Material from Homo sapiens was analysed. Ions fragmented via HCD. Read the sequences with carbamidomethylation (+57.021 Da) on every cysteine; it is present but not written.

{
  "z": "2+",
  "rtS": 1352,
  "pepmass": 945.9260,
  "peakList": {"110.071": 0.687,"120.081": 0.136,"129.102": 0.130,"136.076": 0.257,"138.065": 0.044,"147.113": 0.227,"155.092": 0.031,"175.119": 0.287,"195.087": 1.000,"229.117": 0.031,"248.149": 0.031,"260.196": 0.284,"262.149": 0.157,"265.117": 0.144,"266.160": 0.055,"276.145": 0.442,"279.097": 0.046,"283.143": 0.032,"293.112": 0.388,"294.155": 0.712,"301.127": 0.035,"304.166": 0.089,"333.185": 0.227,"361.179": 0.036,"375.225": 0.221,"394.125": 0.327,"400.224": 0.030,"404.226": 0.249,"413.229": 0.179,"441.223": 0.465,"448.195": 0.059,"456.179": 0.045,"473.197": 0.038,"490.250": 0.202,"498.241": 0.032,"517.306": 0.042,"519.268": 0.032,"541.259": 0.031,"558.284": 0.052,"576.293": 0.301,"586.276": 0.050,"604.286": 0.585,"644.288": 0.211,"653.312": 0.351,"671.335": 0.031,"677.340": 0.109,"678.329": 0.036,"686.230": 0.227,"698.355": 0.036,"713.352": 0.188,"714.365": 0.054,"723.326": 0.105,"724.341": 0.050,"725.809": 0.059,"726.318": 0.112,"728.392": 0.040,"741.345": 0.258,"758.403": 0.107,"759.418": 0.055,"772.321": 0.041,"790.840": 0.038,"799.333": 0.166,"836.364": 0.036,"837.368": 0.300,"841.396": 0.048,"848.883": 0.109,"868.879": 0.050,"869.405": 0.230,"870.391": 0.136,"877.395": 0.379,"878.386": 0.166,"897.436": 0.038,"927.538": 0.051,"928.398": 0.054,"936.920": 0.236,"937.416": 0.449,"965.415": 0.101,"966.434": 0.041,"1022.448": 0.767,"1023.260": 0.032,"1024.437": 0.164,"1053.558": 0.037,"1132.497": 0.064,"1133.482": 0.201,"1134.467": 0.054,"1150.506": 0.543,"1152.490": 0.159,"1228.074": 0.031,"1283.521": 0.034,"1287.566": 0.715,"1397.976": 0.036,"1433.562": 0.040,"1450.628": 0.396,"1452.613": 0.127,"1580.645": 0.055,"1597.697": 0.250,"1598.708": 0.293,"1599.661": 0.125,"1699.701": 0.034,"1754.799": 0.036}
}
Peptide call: HGVFYHQGQCCIAASR (prob. 99%)
Calculated monoisotopic mass: 1889.8414 Da
Precursor error: -2.1 ppm
Cleavages seen: 14 of 15
Taxon: Homo sapiens
Observed mass: 1889.837 Da
Ion assignments: {"110.071": "imm(H)", "120.081": "imm(F)", "136.076": "imm(Y)", "175.119": "y1", "195.087": "b2", "262.149": "y2", "266.160": "a3", "276.145": "b3-H2O", "294.155": "b3", "301.127": "internal YH", "304.166": "internal GVF", "333.185": "y3", "404.226": "y4", "413.229": "a4", "441.223": "b4", "448.195": "internal FYH", "517.306": "y5", "576.293": "a5", "586.276": "b5-H2O", "604.286": "b5", "644.288": "y11++", "677.340": "y6", "713.352": "a6", "741.345": "b6", "790.840": "y13-NH3++", "837.368": "y7", "848.883": "y14++", "868.879": "y15-NH3++", "869.405": "b7", "877.395": "y15++", "936.920": "precursor-H2O++", "937.416": "precursor-NH3++", "1022.448": "y9", "1132.497": "y10-H2O", "1133.482": "y10-NH3", "1150.506": "y10", "1287.566": "y11", "1450.628": "y12", "1597.697": "y13", "1598.708": "y13 iso1", "1699.701": "b15-NH3"}